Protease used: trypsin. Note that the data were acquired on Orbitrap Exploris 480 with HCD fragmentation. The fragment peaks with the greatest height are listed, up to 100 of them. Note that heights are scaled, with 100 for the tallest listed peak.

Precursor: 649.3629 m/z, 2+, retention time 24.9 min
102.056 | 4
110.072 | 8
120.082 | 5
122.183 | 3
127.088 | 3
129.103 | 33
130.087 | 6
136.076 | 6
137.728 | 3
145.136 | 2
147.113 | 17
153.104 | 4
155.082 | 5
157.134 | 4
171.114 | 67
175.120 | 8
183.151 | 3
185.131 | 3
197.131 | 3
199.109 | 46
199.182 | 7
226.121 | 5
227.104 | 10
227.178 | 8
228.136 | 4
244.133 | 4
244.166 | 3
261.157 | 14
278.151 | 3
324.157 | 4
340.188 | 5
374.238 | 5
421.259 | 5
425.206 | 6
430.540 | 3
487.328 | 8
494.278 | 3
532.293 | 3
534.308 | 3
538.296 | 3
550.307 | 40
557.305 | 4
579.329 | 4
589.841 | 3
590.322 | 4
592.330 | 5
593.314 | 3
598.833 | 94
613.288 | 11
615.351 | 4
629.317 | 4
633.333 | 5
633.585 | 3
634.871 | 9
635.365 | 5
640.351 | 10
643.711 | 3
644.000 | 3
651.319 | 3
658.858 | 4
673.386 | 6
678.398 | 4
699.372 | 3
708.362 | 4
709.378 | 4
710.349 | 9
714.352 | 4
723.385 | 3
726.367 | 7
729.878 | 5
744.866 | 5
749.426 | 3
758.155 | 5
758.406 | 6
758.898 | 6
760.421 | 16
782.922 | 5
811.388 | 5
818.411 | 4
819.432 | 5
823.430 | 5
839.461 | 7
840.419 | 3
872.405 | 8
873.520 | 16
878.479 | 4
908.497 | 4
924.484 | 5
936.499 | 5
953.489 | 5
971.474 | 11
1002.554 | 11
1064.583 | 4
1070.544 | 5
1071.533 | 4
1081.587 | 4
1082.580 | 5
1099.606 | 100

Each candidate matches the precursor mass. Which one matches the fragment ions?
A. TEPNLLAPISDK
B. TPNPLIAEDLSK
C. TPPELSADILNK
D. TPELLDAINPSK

Option: C; peptide: TPPELSADILNK.

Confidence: probable, 90%
Peak identities: 1099.606 is y10; 598.833 is y11 2+; 171.114 is a2; 199.109 is b2; 550.307 is y10 2+; 129.103 is y1-H2O; 147.113 is y1; 760.421 is y7; 261.157 is y2; 1002.554 is y9; 613.288 is internal PELSAD; 640.351 is precursor-H2O 2+; 227.104 is internal PE; 227.178 is internal IL; 487.328 is y4; 199.182 is internal IL-CO; 425.206 is b4; 673.386 is y6; 130.087 is y1-NH3; 374.238 is y3; 1082.580 is y10-NH3; 340.188 is internal PEL; 811.388 is b8; 1081.587 is y10-H2O; 102.056 is immonium E; 324.157 is internal PPE; 228.136 is internal LN; 590.322 is y11-NH3 2+; 244.133 is y2-NH3; 538.296 is b5; 278.151 is b3-H2O